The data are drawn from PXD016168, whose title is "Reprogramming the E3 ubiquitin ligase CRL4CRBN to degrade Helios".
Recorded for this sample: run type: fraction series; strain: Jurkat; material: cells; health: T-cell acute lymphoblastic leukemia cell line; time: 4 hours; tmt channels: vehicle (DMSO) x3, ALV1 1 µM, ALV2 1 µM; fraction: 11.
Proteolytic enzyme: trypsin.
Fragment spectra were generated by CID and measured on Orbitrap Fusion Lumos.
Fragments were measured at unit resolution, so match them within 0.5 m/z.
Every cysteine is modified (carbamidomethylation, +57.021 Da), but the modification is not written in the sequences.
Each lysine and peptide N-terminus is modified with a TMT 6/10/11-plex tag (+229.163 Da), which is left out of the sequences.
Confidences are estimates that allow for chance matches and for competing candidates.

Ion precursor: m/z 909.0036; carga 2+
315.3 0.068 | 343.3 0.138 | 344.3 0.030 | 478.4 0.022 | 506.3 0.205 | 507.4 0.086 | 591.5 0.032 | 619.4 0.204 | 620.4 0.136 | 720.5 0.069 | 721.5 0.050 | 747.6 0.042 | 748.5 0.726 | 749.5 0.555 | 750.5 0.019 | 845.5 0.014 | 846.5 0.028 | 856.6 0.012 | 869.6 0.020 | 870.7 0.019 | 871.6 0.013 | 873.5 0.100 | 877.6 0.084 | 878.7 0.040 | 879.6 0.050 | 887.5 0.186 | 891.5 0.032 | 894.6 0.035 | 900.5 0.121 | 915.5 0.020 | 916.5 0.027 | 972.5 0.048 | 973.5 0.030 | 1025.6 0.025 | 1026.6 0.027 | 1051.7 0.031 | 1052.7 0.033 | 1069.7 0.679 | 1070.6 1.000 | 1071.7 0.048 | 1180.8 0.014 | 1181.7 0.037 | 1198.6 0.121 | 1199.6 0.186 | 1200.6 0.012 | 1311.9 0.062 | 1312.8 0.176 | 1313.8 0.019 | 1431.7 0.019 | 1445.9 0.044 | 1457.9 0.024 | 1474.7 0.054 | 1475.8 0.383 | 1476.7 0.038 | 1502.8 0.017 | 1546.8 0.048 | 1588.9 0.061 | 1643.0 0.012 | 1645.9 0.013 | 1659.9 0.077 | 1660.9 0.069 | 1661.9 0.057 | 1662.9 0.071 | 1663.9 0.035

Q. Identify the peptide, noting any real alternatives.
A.
* IYLEPGPASSSLTPR: 99%

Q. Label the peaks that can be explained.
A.
1070.6  b8
748.5  b4
1069.7  y11
506.3  b2
619.4  b3
343.3  b1
1198.6  y12
507.4  b2 iso1
720.5  a4
315.3  a1
1311.9  y13
1474.7  y14
972.5  y10
1071.7  b8 iso1
1181.7  y12-NH3
591.5  a3
1051.7  y11-H2O
973.5  y10 iso1
478.4  a2
915.5  y9
845.5  b5
1643.0  b14

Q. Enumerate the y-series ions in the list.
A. y9, y10, y11, y12, y13 and y14.

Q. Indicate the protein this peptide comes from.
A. B-cell lymphoma/leukemia 11B (BCL11B, Q9C0K0), residues 248 to 262.